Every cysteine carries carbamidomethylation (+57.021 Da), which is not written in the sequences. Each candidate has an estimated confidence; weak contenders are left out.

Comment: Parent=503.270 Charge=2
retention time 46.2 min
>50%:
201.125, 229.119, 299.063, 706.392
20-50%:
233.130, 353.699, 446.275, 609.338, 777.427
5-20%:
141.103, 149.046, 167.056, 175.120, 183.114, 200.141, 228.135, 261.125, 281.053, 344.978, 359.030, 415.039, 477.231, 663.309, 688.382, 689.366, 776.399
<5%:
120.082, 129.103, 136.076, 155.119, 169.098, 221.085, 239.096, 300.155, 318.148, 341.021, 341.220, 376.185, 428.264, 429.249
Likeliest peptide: DLAPYGTLR, 90%
PTMs: none; Share of listed intensity explained: 68%; Source protein: Synaptotagmin-12 (SYT12, Q8IV01); Residues: 121-129; Organism: Homo sapiens; Precursor neutral mass: 1004.525 Da; Order not shown by the fragments: D1-L2, G6-L8
Fragment matches:
- 201.125: a(2)
- 706.392: y(6)
- 229.119: b(2)
- 609.338: y(5)
- 446.275: y(4)
- 353.699: y(6)++
- 777.427: y(7)
- 233.130: PY-CO internal
- 175.120: y(1)
- 141.103: AP-CO internal
- 261.125: PY internal
- 689.366: y(6)-NH3
- 688.382: y(6)-H2O
- 300.155: b(3)
- 136.076: immonium Y
- 169.098: AP internal
- 429.249: y(4)-NH3
- 428.264: y(4)-H2O
- 318.148: PYG internal

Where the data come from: The specimen is from Homo sapiens. Tandem mass spectra were obtained by HCD.